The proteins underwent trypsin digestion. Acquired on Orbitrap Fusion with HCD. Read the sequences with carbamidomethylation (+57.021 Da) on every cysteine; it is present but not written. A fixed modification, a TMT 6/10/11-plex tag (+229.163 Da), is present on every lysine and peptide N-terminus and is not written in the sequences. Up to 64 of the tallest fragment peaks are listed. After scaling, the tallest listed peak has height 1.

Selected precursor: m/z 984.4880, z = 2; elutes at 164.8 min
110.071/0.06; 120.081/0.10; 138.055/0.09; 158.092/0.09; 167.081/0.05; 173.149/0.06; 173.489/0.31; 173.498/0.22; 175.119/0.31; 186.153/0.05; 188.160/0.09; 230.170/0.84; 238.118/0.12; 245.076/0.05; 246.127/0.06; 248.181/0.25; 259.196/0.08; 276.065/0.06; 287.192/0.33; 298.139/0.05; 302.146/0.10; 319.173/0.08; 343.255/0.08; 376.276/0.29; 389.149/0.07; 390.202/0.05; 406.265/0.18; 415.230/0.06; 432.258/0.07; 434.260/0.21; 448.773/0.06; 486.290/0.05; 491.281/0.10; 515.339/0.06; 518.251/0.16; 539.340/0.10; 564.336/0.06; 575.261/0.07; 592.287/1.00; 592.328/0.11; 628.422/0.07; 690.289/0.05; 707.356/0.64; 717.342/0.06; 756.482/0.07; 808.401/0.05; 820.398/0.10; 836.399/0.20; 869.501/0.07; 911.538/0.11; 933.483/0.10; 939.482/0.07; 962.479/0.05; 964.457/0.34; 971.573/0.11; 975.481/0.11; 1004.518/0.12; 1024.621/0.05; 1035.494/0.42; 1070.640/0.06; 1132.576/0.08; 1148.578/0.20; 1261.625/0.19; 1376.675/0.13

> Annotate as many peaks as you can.
y1 +R 175.119
y3 +GS 319.173
y4 +L 432.258
y5 +C 592.287
y7 +ID 820.398
y8 +I 933.483
y9 +A 1004.518
y10 +Q 1132.576
y11 +E 1261.625
b1 +G 287.192
b2 +F 434.260
b3 +G 491.281
b4 +T 592.328
b5 +D 707.356
b6 +E 836.399
b7 +Q 964.457
b8 +A 1035.494
b9 +I 1148.578
y1-17 158.092
y3-17 302.146
y4-17 415.230
y5-17 575.261
y6-17 690.289
a1 259.196
a2 406.265
a4 564.336
a6 808.401
prec-18^2 975.481
DE internal 245.076
DC internal 276.065
IDC internal 389.149
imm F 120.081
cleaved tag 230.170

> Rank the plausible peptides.
GFGTDEQAIIDCLGSR
Reliability: 99%
Other possibilities: -

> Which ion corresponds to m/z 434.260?
At m/z 434.260 the ion is b2, which denotes the first 2 residues (GF), charge 1+.